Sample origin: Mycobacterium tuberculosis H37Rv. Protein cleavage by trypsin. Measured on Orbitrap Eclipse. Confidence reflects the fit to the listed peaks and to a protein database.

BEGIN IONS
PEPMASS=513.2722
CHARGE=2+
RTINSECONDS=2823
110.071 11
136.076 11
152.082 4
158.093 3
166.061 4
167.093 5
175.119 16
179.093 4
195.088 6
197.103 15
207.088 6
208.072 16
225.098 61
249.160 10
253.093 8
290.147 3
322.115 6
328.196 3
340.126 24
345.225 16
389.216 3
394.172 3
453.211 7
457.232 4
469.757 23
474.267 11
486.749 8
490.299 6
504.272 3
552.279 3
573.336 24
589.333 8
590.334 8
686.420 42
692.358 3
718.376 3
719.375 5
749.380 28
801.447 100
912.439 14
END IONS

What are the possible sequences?
#1 SHDLVEGIR, firm, 99%

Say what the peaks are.
110.07 imm(H), 158.09 y1-NH3, 175.12 y1, 197.10 a2, 207.09 b2-H2O, 225.10 b2, 253.09 internal HD, 322.12 b3-H2O, 328.20 y3-NH3, 340.13 b3, 345.23 y3, 453.21 b4, 457.23 internal DLVE, 469.76 y8^2+, 474.27 y4, 504.27 p-H2O^2+, 552.28 b5, 573.34 y5, 686.42 y6, 801.45 y7

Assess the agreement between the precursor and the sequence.
Using the theoretical m/z of 513.2724, one obtains an error of -0.3 ppm.

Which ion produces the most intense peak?
Ion y7 is the peak at m/z 801.447: the last 7 residues (DLVEGIR), charge 1+.